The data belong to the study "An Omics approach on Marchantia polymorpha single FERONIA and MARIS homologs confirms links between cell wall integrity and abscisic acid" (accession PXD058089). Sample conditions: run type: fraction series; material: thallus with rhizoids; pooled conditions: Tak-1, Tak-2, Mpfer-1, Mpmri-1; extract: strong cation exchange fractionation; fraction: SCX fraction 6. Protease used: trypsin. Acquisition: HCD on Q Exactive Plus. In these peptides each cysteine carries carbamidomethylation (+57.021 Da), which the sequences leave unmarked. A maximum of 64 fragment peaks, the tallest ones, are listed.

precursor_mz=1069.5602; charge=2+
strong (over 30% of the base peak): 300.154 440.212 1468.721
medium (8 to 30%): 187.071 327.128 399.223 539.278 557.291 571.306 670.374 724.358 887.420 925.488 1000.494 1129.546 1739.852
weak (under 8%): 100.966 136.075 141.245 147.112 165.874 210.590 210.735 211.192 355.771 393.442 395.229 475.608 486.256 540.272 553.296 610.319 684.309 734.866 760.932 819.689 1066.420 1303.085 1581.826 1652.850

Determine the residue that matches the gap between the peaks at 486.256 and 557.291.
Gap 71.035: alanine (A), residue mass 71.037.

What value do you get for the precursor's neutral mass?
It is 2137.106 Da, since (m/z − 1.00728) × 2 gives that value.

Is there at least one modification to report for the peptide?
No modification to report.

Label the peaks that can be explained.
1468.721 = y12 | 300.154 = b3 | 557.291 = b6 | 539.278 = b6-H2O | 670.374 = b7 | 1129.546 = y9 | 1000.494 = y8 | 399.223 = b4 | 187.071 = b2 | 1739.852 = y15 | 724.358 = y6 | 887.420 = y7 | 610.319 = y5 | 1652.850 = y14 | 136.075 = immonium Y | 1581.826 = y13 | 147.112 = y1 | 734.866 = y12 2+ | 486.256 = b5 | 395.229 = y3

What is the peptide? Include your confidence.
DALVSALPELELYNSQFTK
Reliability: 90%

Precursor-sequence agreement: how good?
The expected m/z is 1069.5544, making the error +5.4 ppm.